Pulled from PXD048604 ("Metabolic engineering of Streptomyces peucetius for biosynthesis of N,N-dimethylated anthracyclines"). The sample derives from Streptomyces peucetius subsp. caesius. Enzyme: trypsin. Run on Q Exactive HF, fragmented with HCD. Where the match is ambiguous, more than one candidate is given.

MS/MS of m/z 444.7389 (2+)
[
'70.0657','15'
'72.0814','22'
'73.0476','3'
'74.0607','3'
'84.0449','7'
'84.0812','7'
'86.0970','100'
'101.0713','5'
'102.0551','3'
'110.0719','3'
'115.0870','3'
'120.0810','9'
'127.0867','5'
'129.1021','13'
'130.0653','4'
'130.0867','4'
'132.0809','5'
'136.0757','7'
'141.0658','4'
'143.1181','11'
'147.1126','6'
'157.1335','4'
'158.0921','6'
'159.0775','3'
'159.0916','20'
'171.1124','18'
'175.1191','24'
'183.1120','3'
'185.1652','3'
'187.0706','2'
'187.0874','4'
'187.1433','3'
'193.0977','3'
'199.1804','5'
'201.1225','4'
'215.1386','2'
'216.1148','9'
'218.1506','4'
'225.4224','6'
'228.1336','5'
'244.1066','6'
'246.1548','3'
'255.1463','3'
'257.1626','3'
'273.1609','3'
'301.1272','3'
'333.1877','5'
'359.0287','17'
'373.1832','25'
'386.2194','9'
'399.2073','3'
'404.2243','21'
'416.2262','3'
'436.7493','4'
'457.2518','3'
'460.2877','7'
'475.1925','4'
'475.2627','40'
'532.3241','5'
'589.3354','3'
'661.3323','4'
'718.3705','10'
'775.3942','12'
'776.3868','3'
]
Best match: LGGWAASAR
Est. probability: 0.99
Modified residues: none | Formula: C39H61N13O11 | Error: +2.1 ppm | Cleavages seen: 8 of 8 | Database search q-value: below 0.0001 | Stretches of unproven order: none
Matched peaks: imm(L/I) at 86.0970, int(AS-H2O) at 141.0658, a_2 at 143.1181, y_1-NH3 at 158.0921, int(AS) at 159.0775, imm(W) at 159.0916, b_2 at 171.1124, y_1 at 175.1191, int(GW-CO) at 216.1148, b_3 at 228.1336, int(GW) at 244.1066, y_2 at 246.1548, int(GGW) at 301.1272, y_3 at 333.1877, y_4-H2O at 386.2194, y_4 at 404.2243, y_5-H2O at 457.2518, y_5 at 475.2627, y_6 at 661.3323, y_7 at 718.3705, y_8 at 775.3942